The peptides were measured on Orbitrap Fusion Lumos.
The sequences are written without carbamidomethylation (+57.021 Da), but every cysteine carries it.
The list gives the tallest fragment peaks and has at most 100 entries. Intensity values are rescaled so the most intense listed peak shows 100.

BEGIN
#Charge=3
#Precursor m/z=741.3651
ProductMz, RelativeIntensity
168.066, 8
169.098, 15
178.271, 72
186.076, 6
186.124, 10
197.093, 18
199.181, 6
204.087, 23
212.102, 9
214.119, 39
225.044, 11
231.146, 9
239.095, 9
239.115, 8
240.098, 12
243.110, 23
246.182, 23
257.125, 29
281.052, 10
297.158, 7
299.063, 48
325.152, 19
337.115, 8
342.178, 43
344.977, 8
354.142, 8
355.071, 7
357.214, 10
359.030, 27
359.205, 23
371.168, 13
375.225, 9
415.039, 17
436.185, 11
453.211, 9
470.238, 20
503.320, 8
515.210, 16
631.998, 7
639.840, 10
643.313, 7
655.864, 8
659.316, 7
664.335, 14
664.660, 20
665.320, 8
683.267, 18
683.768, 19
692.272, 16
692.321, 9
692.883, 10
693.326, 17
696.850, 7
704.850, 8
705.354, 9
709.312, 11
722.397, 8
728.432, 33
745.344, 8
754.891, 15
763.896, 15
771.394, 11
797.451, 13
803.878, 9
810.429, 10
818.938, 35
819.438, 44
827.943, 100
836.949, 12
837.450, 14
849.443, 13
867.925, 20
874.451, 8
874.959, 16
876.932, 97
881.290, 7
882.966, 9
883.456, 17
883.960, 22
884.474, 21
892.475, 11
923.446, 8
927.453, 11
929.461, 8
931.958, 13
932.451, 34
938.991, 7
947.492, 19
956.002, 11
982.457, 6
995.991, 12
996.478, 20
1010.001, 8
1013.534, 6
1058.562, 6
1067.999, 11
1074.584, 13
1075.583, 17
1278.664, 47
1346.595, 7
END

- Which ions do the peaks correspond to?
  186.124 → a2
197.093 → b2-NH3
214.119 → b2
246.182 → y2
325.152 → b3-NH3
342.178 → b3
357.214 → y3-H2O
371.168 → NQQ internal
375.225 → y3
453.211 → b4-NH3
470.238 → b4
503.320 → y4
515.210 → PNTSD internal
643.313 → PNTSDK internal
664.335 → b12²⁺
722.397 → y13-H3PO4²⁺
728.432 → y6
797.451 → y7-H3PO4
827.943 → y15-H3PO4²⁺
867.925 → y15-H2O²⁺
876.932 → y15²⁺
931.958 → y16-H2O²⁺
932.451 → y16-NH3²⁺
956.002 → y17-H3PO4²⁺
982.457 → y8
995.991 → y17-H2O²⁺
996.478 → y17-NH3²⁺

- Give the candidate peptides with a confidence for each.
  VNQQPNTSDKKSS[+79.9663]PQKEVK - high; alternatively VNQQPNTSDKKS[+79.9663]SPQKEVK - very low

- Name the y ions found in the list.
  y2, y3, y4, y6, y8 and y15.

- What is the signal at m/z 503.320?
  m/z 503.320, ion y4, the last 4 residues (KEVK), charge 1+.